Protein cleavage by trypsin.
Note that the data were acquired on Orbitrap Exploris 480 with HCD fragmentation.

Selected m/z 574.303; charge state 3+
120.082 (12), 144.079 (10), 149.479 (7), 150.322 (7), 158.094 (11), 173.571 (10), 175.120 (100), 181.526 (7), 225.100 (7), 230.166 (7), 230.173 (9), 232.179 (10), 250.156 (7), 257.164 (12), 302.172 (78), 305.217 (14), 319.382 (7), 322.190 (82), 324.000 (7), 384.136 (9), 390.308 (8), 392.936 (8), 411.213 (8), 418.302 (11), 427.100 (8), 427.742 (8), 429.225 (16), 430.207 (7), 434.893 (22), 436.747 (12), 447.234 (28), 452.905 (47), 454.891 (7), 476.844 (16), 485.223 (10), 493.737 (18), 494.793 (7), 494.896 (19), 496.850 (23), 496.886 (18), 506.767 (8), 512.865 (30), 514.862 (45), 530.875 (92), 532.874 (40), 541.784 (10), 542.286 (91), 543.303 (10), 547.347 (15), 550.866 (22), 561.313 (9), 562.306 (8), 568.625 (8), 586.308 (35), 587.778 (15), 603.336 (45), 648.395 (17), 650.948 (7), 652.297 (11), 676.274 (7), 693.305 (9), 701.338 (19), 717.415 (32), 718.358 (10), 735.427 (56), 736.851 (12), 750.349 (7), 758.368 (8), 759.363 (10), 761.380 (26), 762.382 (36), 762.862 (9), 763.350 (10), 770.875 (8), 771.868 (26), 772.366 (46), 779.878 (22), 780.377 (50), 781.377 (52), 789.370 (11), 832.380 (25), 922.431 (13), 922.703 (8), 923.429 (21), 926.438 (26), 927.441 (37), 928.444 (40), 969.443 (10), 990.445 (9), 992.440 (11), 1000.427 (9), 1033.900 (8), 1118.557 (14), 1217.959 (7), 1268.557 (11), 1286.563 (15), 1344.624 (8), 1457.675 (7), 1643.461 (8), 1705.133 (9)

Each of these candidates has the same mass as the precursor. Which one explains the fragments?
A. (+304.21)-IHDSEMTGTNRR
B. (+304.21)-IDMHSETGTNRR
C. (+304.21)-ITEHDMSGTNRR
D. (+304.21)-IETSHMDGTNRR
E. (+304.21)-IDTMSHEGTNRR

Option D, (+304.21)-IETSHMDGTNRR. Ion types: b and y; matched: 6 for A, 6 for B, 8 for C, 13 for D and 6 for E.

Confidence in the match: fairly high
Assignments: 158.094 y_1-NH3; 175.120 y_1; 302.172 y_5^2; 305.217 intact tag; 384.136 int(HMD); 390.308 a_1; 418.302 b_1; 427.742 b_5-H2O^2; 429.225 int(GTNR); 436.747 b_5^2; 485.223 y_8-NH3^2; 493.737 y_8^2; 547.347 b_2; 568.625 p-NH3^3; 586.308 y_5-NH3; 587.778 y_10^2; 603.336 y_5; 648.395 b_3; 652.297 y_11^2; 701.338 y_6-NH3; 717.415 b_4-H2O; 718.358 y_6; 735.427 b_4; 832.380 y_7-NH3; 969.443 y_8-NH3; 1118.557 b_7; 1286.563 y_11-NH3